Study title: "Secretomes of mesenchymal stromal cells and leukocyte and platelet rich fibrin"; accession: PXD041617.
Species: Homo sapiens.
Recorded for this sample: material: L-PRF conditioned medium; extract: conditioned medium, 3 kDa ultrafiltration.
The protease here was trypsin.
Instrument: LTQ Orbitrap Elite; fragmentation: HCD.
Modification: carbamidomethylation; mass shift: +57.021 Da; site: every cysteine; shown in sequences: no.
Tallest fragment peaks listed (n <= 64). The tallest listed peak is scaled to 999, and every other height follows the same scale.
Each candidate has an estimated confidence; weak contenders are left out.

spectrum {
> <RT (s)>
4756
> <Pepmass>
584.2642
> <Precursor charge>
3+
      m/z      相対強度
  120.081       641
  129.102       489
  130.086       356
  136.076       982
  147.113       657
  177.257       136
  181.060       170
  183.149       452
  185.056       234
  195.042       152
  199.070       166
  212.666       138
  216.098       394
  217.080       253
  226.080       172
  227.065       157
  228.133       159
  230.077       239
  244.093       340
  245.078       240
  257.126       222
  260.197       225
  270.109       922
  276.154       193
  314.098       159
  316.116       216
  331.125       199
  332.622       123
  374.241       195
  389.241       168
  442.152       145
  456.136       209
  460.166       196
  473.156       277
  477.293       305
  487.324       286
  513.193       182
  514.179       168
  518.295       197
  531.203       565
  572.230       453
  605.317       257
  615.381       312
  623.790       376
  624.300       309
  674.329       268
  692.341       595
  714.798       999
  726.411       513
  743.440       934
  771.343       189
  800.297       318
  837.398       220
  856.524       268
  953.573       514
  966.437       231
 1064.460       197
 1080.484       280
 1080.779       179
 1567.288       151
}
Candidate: DNENVVNEYS[-18.0106]SELEK - low; alternatively DNENVVNE[-18.0106]YSSELEK - very low
Localization is not certain.
Precursor neutral mass: 1749.771 Da
Interpreted peaks (top candidate):
mz,ion
147.113,y1
276.154,y2
389.241,y3
605.317,y5
674.329,y6
837.398,y7
966.437,y8
1080.484,y9
230.077,b2
473.156,b4
572.230,b5
129.102,y1-H2O
130.086,y1-NH3
456.136,b4-NH3
331.125,a3
136.076,Y immonium